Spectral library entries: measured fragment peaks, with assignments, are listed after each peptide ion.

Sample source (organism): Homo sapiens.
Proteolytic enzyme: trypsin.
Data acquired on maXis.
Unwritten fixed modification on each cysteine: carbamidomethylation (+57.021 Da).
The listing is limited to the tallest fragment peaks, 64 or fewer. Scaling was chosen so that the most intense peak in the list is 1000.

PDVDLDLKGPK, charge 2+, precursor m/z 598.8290
199.1070 34, 312.1590 33 b3, 326.1740 49, 389.2210 26, 401.2640 23, 427.1870 39 b4,
429.2830 28 y4, 441.2030 72, 482.2730 22, 494.2280 28, 496.2770 42, 500.7950 49,
511.2530 39, 529.2910 34, 539.8030 23, 540.2670 50 b5, 542.3670 43 y5, 549.2820 27,
550.8160 30, 556.3100 34, 578.3070 44, 591.2950 53, 592.3160 23, 653.3550 23,
655.3150 64, 657.3800 59 y6, 660.3370 119, 682.4010 42, 687.7330 27, 689.3740 23,
692.4130 80, 692.7430 79, 693.0790 47, 730.4250 49, 730.7740 26, 731.0900 33,
755.4500 49, 757.4080 30, 760.5810 26, 770.4810 59 y7, 846.4310 22, 851.4280 44,
867.4970 34 y8-H2O, 870.4790 43, 874.4270 96, 885.5080 230 y8, 887.5020 67, 910.5000 25,
944.4180 25, 965.4990 29, 973.4930 197, 981.5680 40, 984.5620 123 y9, 986.5640 32,
1007.5010 34, 1038.6060 32, 1099.5940 23 y10, 1101.6040 110, 1102.5400 139, 1125.6021 47,
1171.6050 37, 1178.6479 77, 1196.6520 1000 precursor, 1200.6390 542
Match confidence: 99%